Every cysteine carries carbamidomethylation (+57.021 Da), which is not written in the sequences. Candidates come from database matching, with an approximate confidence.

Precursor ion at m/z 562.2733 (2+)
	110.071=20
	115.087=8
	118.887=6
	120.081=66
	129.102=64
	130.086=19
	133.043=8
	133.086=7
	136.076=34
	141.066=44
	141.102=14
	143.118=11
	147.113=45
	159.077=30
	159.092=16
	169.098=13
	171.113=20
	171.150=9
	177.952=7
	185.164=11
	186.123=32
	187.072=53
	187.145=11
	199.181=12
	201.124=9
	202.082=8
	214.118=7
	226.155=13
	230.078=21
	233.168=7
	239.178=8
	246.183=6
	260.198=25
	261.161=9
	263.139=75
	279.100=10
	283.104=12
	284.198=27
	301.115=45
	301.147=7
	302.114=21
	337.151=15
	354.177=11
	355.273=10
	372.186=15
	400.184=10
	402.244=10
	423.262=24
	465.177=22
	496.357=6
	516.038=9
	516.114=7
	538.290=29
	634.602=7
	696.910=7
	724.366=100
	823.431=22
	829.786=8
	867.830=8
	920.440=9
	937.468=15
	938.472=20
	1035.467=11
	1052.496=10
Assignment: ADNVWDYLK
Confidence: 99%
Elemental formula: C52H74N12O16 | Error: -2.2 ppm | Matched intensity: 58% | Bonds covered: 8 of 8 | Protein's organism: Marchantia polymorpha
Marked peaks:
y1: 147.11
y2: 260.20
y3: 423.26
y4: 538.29
y5: 724.37
y6: 823.43
y7: 937.47
y8: 1052.50
b2: 187.07
b3: 301.12
b4: 400.18
y1-18: 129.10
y1-17: 130.09
y5-17^2: 354.18
y7-17: 920.44
y8-17: 1035.47
b3-18: 283.10
a2: 159.08
a4: 372.19
int NV-28: 186.12
int DN-28: 202.08
int NV: 214.12
int DN: 230.08
int DY: 279.10
int WD: 302.11
int WDY: 465.18
imm(Y): 136.08
imm(W): 159.09

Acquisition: Organism of origin: Marchantia polymorpha. The peptides result from digestion with trypsin. Acquired on Q Exactive with HCD.